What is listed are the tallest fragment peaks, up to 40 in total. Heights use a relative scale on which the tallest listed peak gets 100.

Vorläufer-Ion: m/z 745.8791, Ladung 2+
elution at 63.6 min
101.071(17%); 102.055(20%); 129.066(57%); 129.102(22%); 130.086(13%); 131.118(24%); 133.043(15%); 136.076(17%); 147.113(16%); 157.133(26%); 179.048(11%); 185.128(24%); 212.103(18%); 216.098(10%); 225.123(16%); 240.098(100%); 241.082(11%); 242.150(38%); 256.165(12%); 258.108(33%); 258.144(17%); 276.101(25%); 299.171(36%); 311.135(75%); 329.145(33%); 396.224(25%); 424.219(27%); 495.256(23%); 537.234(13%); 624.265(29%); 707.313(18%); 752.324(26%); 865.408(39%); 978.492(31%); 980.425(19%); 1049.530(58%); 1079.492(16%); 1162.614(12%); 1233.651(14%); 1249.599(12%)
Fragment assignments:
Imm-Q: 101.071
a1: 102.055
y1-18: 129.102
y1-17: 130.086
Imm-C(cam): 133.043
y1: 147.113
internal-AI-28: 157.133
internal-AI: 185.128
internal-QS: 216.098
b2-18: 240.098
b2-17: 241.082
internal-LQ: 242.150
internal-AIA: 256.165
b2: 258.108
y2-18: 258.144
b3-18: 311.135
b3: 329.145
b4-18: 424.219
b5-18: 495.256
y4: 537.234
y5: 624.265
y6: 752.324
y7: 865.408
y8: 978.492
y9: 1049.530
y10: 1162.614
y11: 1233.651
Call: EQAIALLQSC[+57.0215]TEK
Confidence: 99%
Modifications: carbamidomethylation on C10
Elemental formula: C62H107N17O23S
Monoisotopic mass: 1489.7446 Da
Mass error: -0.7 ppm
Intensity explained: 72%
Cleavages seen: 9 of 12
Precursor neutral mass: 1489.744 Da

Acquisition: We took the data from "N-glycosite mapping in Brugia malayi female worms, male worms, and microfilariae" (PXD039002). Sample: Brugia malayi. The sample was digested using trypsin. Fragment spectra were generated by HCD and measured on Q Exactive.